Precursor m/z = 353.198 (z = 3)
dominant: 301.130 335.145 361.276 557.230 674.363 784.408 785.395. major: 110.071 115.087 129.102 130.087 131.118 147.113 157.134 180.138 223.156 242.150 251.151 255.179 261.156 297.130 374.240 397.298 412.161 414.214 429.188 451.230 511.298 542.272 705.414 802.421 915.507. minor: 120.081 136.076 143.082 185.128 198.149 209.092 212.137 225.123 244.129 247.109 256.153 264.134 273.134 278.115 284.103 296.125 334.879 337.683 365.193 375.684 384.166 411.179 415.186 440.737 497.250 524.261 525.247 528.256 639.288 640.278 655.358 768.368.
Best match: AALQYHINK 99%
PTMs: none
Elemental formula: C48H76N14O13
Precursor neutral mass: 1056.572 Da
Order taken from the database: none
Assigned peaks: imm(H) = 110.07; a2 = 115.09; y1-H2O = 129.10; y1-NH3 = 130.09; imm(Y) = 136.08; b2 = 143.08; y1 = 147.11; y2-NH3 = 244.13; y4 2+ = 256.15; y2 = 261.16; y5 2+ = 337.68; HIN internal = 365.19; y3 = 374.24; YHI internal = 414.21; QYH internal = 429.19; y4 = 511.30; YHIN internal = 528.26; LQYH internal = 542.27; y5 = 674.36; y6-NH3 = 785.40; y6 = 802.42; y7 = 915.51

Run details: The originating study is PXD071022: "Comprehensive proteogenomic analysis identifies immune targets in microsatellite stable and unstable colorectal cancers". In terms of species, the sample is from Homo sapiens. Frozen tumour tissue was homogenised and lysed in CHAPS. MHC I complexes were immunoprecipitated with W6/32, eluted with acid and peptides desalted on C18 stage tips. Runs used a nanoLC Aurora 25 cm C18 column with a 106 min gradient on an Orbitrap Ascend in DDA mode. Recorded for this sample: material: primary tumor tissue (colon); clinical group: gastrointestinal stromal tumor; extract: HLA class I peptides (W6/32 immunoprecipitation). The peptides were analyzed without enzymatic digestion. The instrument in this experiment was Orbitrap Ascend.